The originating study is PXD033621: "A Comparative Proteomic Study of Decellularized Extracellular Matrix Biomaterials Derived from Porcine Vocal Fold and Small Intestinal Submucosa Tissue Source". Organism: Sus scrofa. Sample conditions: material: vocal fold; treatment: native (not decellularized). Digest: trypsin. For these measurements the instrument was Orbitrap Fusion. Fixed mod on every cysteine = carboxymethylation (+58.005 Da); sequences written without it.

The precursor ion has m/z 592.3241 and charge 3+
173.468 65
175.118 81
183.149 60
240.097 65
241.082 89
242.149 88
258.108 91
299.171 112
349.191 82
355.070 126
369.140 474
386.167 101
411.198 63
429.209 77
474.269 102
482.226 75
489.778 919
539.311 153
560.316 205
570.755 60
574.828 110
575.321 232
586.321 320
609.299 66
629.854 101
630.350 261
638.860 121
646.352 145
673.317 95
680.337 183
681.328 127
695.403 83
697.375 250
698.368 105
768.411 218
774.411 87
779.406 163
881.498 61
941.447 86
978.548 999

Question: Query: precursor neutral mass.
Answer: A neutral mass of 1773.950 Da follows from (m/z − 1.00728) × 3.

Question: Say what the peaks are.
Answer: 175.118 = y1, 560.316 = y5, 697.375 = y6, 349.191 = y6^2+, 768.411 = y7, 881.498 = y8, 978.548 = y9, 489.778 = y9^2+, 539.311 = y10^2+, 574.828 = y11^2+, 638.860 = y12^2+, 695.403 = y13^2+, 258.108 = b2, 386.167 = b3, 629.854 = y12-H2O^2+, 630.350 = y12-NH3^2+, 240.097 = b2-H2O, 241.082 = b2-NH3, 369.140 = b3-NH3, 482.226 = b4-NH3, 609.299 = b5-H2O, 680.337 = b6-H2O, 779.406 = b7-H2O, 586.321 = p-H2O^3+, 242.149 = internal QI, 299.171 = internal QAV

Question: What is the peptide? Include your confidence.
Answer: QEQIQAVPLAHSQAVR
How sure: 0.99
Next best: n/a

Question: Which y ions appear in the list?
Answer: y1, y5, y6, y7, y8, y9, y10, y11, y12 and y13.

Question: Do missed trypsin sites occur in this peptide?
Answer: Count: 0.

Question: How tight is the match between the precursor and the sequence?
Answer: Calculated m/z 592.3235 implies an error of +1.1 ppm.